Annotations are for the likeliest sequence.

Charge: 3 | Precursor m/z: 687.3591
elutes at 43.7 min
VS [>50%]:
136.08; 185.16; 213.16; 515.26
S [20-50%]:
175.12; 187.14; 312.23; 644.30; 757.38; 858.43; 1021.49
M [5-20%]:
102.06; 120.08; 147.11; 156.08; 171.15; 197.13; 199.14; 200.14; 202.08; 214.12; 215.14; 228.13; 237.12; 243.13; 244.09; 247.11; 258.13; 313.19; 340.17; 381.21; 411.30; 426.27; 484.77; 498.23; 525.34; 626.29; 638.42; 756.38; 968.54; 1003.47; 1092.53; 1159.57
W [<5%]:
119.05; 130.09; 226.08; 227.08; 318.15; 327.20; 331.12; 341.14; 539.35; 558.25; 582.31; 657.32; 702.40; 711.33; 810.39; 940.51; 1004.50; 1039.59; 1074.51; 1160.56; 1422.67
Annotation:
- Imm-E, 102.06
- Imm-Y, 136.08
- internal VV-CO, 171.15
- y(1), 175.12
- a(2), 185.16
- internal TI-CO, 187.14
- internal TI-H2O, 197.13
- internal VV, 199.14
- internal NL-CO, 200.14
- internal SN, 202.08
- b(2), 213.16
- internal VN, 214.12
- internal TI, 215.14
- internal NE-H2O, 226.08
- internal NL, 228.13
- internal IE, 243.13
- internal NE, 244.09
- y(4)++, 258.13
- b(3), 312.23
- internal VVN, 313.19
- internal VNL, 327.20
- internal SNE, 331.12
- internal EPN, 341.14
- b(4), 411.30
- internal IVVN, 426.27
- y(4)-NH3, 498.23
- y(4), 515.26
- b(5), 525.34
- y(5)-H2O, 626.29
- b(6), 638.42
- y(5), 644.30
- y(6), 757.38
- y(7), 858.43
- b(9), 968.54
- y(8)-H2O, 1003.47
- y(8), 1021.49
- b(10), 1039.59
- y(9)-H2O, 1074.51
- y(9), 1092.53
Assignment: VIVVNLSNEAYTIEPNER
Chance of being right: 99%
Molecular formula: C90H146N24O31
Theoretical neutral mass: 2059.0586 Da
Error: -1.5 ppm
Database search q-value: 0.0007
Measured neutral mass: 2059.055 Da
Stretches of unproven order: V1-I2, S7-E9, P15-E17

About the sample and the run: The digestion used trypsin. The spectra come from Q Exactive HF, and fragmentation was by HCD.